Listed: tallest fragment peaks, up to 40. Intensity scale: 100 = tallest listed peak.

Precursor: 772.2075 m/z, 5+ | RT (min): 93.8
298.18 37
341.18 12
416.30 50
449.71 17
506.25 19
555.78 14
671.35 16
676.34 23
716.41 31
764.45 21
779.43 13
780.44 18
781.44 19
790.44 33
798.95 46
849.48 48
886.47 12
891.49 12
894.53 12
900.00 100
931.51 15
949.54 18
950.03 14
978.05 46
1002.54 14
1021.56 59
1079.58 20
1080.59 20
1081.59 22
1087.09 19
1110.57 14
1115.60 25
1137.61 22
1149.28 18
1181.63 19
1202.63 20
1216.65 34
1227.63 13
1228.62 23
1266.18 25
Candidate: LTTPTYGDLNHLVSATMSGVTTS[Dehydrated]LRFPGQLNADLRK, 30%; alternatively LTTPTYGDLNHLVSATMSGVTT[Dehydrated]SLRFPGQLNADLRK, 5%
Peak labels, assuming the first: [(900.00, "y_16^2"), (1021.56, "y_19^2"), (416.30, "y_3"), (849.48, "y_15^2"), (798.95, "y_14^2"), (978.05, "y_18^2"), (298.18, "b_3-H2O"), (1216.65, "y_23^2"), (790.44, "y_14-NH3^2"), (716.41, "y_6"), (1266.18, "y_24^2"), (1137.61, "y_21^2"), (764.45, "y_13^2"), (1087.09, "y_20^2"), (949.54, "y_17^2"), (891.49, "y_16-NH3^2")]

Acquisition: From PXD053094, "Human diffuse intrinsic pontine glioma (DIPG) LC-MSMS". In terms of species, the sample is from Homo sapiens. Recorded for this sample: material: anti-Flag immunoprecipitate from whole-cell lysate; extract: Flag affinity pull-down, SDS-PAGE gel bands. Peptides were produced with trypsin as the protease. Run on Q Exactive HF, fragmented with HCD.